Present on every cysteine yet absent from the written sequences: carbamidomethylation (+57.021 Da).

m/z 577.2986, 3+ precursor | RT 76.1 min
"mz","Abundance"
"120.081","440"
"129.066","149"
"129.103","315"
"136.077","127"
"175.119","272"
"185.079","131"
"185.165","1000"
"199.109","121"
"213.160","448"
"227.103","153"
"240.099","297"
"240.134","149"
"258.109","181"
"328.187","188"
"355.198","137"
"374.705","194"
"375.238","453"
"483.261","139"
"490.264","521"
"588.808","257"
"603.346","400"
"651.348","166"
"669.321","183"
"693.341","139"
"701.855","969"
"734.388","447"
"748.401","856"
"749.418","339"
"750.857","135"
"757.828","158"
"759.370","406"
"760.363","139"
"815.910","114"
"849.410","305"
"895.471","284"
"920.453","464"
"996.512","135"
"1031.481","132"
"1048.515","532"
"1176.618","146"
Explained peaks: {"175.119": "y1 +R", "375.238": "y3 +SL", "490.264": "y4 +D", "603.346": "y5 +L", "734.388": "y6 +M", "849.410": "y7 +D", "920.453": "y8 +A", "1048.515": "y9 +Q", "1176.618": "y10 +K", "588.808": "y10(2+)", "701.855": "y12(2+) +PE", "759.370": "y13(2+) +D", "815.910": "y14(2+) +L", "213.160": "b2 +VL", "328.187": "b3 +D", "1031.481": "y9-NH3", "693.341": "y12-NH3(2+)", "750.857": "y13-NH3(2+)", "669.321": "b12-H2O(2+)", "185.165": "a2", "199.109": "int PE-CO", "227.103": "int PE", "355.198": "int PEK", "483.261": "int PEKQ"}
Best candidate: VLDPEKQADMLDSLR
Match probability: 99%
Modified residues: none; Monoisotopic mass: 1728.8716 Da; Precursor error: +1.3 ppm; Protein match: Transformation/transcription domain-associated protein (TRRAP, Q9Y4A5); Organism: Homo sapiens; Measured neutral mass: 1728.874 Da

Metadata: Sample source (organism): Homo sapiens. Cleaved with trypsin. How were the ions fragmented? By HCD.